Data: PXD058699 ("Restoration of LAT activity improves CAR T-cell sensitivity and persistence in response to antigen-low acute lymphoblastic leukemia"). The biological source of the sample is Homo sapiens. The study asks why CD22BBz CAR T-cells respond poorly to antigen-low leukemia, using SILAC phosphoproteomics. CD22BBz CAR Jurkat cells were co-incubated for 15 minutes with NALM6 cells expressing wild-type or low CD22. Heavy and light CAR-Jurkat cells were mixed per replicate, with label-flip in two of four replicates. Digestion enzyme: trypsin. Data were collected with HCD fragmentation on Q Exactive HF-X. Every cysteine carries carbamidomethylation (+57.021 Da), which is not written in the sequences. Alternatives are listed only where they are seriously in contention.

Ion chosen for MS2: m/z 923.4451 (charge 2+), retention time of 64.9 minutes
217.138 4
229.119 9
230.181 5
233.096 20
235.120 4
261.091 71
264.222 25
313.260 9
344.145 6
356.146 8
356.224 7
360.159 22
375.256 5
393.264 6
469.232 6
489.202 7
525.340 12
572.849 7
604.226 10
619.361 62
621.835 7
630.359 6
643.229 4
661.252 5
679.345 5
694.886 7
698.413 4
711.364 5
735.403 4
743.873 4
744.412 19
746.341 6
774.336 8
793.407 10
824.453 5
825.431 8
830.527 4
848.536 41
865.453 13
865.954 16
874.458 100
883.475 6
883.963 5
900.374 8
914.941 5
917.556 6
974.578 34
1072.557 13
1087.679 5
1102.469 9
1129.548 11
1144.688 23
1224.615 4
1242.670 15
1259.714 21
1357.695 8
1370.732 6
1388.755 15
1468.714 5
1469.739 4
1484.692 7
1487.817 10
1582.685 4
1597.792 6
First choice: MEVEDGLGS(ph)PK(+4)PEEIK(+4) 0.99
Formula: C75H117[2H]8N18O31PS
Cleavages seen: 10 of 15
Residues the ladder does not order: M1-E2, G8-S9, P10-K11, P12-E13, I15-K16
Annotated peaks:
217.138 4 unknown
229.119 9 int EV
230.181 5 int PK(+4)
233.096 20 a2
235.120 4 unknown
261.091 71 b2
264.222 25 y2
313.260 9 unknown
344.145 6 int VED
356.146 8 int PEE
356.224 7 unknown
360.159 22 b3
375.256 5 y3-H2O
393.264 6 y3
469.232 6 int PEEI
489.202 7 b4
525.340 12 unknown
572.849 7 y11-H3PO4 2+
604.226 10 b5
619.361 62 y5
621.835 7 y11 2+
630.359 6 y12-H3PO4 2+
643.229 4 unknown
661.252 5 b6
679.345 5 y12 2+
694.886 7 y13-H3PO4 2+
698.413 4 unknown
711.364 5 unknown
735.403 4 unknown
743.873 4 y13 2+
744.412 19 y14-H3PO4 2+
746.341 6 a7
774.336 8 b7
793.407 10 y14 2+
824.453 5 unknown
825.431 8 unknown
830.527 4 y7-H2O
848.536 41 y7
865.453 13 unknown
865.954 16 unknown
874.458 100 p-H3PO4 2+
883.475 6 unknown
883.963 5 unknown
900.374 8 b9-H3PO4
914.941 5 p-NH3 2+
917.556 6 y8-H3PO4
974.578 34 y9-H3PO4
1072.557 13 y9
1087.679 5 unknown
1102.469 9 unknown
1129.548 11 b11-H3PO4
1144.688 23 y11-H3PO4
1224.615 4 unknown
1242.670 15 y11
1259.714 21 y12-H3PO4
1357.695 8 y12
1370.732 6 unknown
1388.755 15 y13-H3PO4
1468.714 5 y13-H2O
1469.739 4 unknown
1484.692 7 b14-H3PO4
1487.817 10 y14-H3PO4
1582.685 4 b14
1597.792 6 b15-H3PO4